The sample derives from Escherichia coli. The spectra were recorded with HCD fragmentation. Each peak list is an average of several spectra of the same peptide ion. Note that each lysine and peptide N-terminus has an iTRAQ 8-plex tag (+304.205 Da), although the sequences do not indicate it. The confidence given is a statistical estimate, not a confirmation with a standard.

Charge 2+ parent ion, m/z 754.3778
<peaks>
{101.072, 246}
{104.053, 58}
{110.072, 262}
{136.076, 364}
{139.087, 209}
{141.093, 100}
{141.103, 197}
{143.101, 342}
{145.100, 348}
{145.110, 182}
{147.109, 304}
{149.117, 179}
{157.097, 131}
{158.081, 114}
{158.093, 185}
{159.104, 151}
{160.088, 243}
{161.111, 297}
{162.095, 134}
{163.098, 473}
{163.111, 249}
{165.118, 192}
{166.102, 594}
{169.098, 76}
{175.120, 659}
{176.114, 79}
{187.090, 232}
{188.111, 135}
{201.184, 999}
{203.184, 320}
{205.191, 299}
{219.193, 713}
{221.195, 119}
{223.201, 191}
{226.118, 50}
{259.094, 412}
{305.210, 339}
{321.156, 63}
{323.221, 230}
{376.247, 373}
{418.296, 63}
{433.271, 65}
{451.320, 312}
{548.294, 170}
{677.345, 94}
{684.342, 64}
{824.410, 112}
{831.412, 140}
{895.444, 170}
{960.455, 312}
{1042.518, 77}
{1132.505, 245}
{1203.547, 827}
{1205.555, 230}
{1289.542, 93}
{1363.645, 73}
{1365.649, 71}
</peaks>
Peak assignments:
- y1, 175.120
- b1, 376.247
- Imm-Y, 136.076
- intact tag, 305.210
- y7, 960.455
- Imm-Q, 101.072
- y9, 1132.505
- y1-17, 158.093
- b6, 895.444
- b3, 548.294
- y6, 831.412
- b5, 824.410
- b4, 677.345
- b7, 1042.518
- b2, 433.271
- y5, 684.342
- y2-17, 321.156
Match: AGDEFAFQYR, probability 0.99
Modifications: only the fixed ones
Molecular formula: C62[13C]7H98N17[15N]O20
Monoisotopic mass: 1506.7410 Da
Intensity explained: 26%
Protein match: Glucans biosynthesis protein D (mdoD, P40120)
Residues: 402-411
Organism: Escherichia coli